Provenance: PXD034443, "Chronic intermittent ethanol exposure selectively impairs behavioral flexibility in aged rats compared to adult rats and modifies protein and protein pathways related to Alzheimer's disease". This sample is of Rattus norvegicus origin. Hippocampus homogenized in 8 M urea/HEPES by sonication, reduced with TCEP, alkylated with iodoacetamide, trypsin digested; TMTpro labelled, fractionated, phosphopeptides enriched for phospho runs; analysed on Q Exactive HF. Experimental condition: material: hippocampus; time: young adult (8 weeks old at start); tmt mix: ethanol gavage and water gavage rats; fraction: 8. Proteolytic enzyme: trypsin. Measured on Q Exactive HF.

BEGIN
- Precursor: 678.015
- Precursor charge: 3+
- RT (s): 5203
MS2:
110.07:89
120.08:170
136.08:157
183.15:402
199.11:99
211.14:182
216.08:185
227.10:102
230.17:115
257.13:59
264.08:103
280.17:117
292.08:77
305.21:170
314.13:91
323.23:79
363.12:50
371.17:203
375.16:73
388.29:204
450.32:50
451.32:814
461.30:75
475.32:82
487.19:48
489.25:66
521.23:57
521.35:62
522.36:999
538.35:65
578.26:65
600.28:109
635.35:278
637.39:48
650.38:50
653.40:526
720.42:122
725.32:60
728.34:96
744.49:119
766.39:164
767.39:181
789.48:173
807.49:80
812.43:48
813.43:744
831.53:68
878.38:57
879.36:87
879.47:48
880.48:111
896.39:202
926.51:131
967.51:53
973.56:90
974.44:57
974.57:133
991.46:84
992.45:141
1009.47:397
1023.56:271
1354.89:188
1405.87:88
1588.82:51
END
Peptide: YTQQGFGNLPIC(cam)MAK(tmtpro) (0.99)
PTMs: carbamidomethylation on C12 and a TMTpro tag on K15; From protein: Monofunctional C1-tetrahydrofolate synthase, mitochondrial (Mthfd1l, B2GUZ3); Taxon: Rattus norvegicus; Precursor neutral mass: 2031.023 Da; Order not shown by the fragments: Y1-Q4, G7-N8
Peak identities:
120.08,imm(F)
136.08,imm(Y)
183.15,LP-CO internal
211.14,LP internal
257.13,QQ internal
264.08,C(cam)M-CO internal
292.08,C(cam)M internal
305.21,tag ion
363.12,C(cam)MA internal
371.17,PIC(cam) internal
375.16,b(3)-H2O
451.32,y(1)
521.23,b(4)
522.36,y(2)
578.26,b(5)
653.40,y(3)
725.32,b(6)
813.43,y(4)
878.38,b(8)-H2O
879.36,b(8)-NH3
896.39,b(8)
926.51,y(5)
991.46,b(9)-H2O
992.45,b(9)-NH3
1009.47,b(9)
1023.56,y(6)